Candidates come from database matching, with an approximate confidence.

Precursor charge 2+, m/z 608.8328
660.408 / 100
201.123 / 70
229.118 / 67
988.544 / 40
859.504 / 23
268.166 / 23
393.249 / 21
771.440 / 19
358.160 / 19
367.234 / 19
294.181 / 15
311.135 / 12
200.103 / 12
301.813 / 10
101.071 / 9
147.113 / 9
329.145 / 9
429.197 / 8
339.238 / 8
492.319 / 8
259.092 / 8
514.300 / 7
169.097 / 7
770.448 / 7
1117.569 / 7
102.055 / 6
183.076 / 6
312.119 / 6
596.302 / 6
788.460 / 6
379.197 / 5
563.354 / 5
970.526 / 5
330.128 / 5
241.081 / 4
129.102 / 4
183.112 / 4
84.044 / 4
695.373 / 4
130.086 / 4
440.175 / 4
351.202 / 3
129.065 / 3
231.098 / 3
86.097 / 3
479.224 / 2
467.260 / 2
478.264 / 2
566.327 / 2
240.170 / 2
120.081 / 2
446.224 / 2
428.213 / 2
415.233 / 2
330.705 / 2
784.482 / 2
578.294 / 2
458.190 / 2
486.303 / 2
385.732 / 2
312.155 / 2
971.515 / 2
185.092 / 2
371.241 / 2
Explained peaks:
147.113  y1
294.181  y2
393.249  y3
492.319  y4
563.354  y5
660.408  y6
330.705  y6++
788.460  y7
859.504  y8
988.544  y9
229.118  b2
358.160  b3
429.197  b4
129.102  y1-H2O
130.086  y1-NH3
771.440  y7-NH3
970.526  y9-H2O
971.515  y9-NH3
201.123  a2
169.097  int(PA)
200.103  int(AQ)
231.098  int(EE-CO)
241.081  int(EE-H2O)
259.092  int(EE)
268.166  int(PAV)
311.135  int(EAQ-H2O)
312.119  int(EEA-H2O)
329.145  int(EAQ)
330.128  int(EEA)
367.234  int(PAVV)
458.190  int(EEAQ)
514.300  int(PAVVF)
84.044  imm. E-H2O
101.071  imm. Q
102.055  imm. E
120.081  imm. F
Top candidate: VEEAQPAVVFK
Reliability: high
Alternative assignments: nothing close
Mods: none
Mass error: +0.9 ppm
Bond coverage: 9 of 10
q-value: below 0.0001
Source protein: TauD/TfdA-like domain-containing protein (SMACR_02737, A0A8S9A6P8)
Residues: 7-17

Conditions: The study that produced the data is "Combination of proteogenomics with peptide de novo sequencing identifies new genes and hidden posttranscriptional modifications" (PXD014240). Organism(s): Sordaria macrospora. Sample details: strain: R19027 (wild type); genotype: wild type; genome: PRJNA391581; material: mycelium; time: 7 days; medium: BMM liquid medium; method: trypsin digestion, pH 8. The digesting enzyme was trypsin.